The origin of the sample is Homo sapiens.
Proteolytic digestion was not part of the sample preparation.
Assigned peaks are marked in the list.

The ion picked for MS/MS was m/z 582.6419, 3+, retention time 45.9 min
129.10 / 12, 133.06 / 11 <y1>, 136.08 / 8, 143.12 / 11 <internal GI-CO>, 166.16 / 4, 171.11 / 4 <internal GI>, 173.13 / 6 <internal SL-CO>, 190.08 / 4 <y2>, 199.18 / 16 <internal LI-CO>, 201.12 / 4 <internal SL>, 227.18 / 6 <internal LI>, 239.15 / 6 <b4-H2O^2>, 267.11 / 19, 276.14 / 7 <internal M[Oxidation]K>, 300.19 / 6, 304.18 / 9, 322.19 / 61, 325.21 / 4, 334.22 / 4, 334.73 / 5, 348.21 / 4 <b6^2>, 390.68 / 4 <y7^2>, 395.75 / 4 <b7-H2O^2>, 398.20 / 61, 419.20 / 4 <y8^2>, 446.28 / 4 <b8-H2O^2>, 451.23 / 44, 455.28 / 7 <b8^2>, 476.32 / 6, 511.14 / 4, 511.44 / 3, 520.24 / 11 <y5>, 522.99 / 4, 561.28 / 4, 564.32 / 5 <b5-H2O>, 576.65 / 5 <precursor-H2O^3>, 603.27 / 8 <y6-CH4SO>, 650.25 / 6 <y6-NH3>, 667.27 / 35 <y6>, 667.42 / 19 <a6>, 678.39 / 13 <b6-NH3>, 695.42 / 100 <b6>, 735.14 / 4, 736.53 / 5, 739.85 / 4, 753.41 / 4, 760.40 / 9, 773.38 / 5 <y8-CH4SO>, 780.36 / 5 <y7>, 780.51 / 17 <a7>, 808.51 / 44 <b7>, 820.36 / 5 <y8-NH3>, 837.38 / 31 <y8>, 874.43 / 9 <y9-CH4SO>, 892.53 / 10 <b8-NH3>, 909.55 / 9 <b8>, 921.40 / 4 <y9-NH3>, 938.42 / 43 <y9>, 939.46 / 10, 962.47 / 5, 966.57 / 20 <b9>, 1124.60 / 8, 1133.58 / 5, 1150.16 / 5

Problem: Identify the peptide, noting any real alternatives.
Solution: {"QLRPSLITGIM[Oxidation]KDSGN": "high, 99%"}

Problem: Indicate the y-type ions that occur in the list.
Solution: y1, y2, y5, y6, y7, y8 and y9.